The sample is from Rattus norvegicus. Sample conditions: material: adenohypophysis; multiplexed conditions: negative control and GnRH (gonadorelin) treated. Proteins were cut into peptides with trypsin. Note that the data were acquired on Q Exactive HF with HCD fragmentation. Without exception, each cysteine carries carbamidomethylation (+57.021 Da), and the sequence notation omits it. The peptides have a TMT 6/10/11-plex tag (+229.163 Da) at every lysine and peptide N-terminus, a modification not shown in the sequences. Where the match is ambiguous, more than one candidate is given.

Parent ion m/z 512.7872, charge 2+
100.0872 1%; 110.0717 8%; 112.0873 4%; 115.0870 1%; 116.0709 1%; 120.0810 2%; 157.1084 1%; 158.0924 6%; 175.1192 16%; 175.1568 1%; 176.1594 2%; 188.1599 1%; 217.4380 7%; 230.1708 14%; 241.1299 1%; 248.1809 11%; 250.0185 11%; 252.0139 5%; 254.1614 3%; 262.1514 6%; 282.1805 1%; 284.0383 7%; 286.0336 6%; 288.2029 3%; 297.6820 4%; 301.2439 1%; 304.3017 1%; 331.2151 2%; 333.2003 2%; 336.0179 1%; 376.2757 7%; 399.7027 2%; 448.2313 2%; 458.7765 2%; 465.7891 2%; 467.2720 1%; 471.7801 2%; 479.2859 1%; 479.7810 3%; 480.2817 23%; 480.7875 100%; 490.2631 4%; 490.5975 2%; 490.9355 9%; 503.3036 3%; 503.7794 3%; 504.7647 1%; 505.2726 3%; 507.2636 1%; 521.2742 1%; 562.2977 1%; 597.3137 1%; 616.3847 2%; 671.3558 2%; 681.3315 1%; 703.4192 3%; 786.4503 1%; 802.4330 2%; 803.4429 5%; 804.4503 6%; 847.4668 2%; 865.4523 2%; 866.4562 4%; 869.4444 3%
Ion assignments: 175.1192 y1 | 331.2151 b1 | 503.3036 b3 | 616.3847 b4 | 703.4192 b5 | 157.1084 y1-H2O | 158.0924 y1-NH3 | 480.7875 prec-CH4SO(2+) | 503.7794 prec-H2O(2+) | 112.0873 immonium R-NH3 | 230.1708 tag ion
Peptide: TATLSM(ox)R (prob. 90%)
Modifications: oxidation on M6 | Elemental formula: C39[13C]4H78N11[15N]O14S | Monoisotopic mass: 1023.5586 Da | Mass error: +1.2 ppm | Share of listed intensity explained: 45% | Backbone bonds with an ion: 5 of 6 | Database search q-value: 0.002 | Precursor neutral mass: 1023.560 Da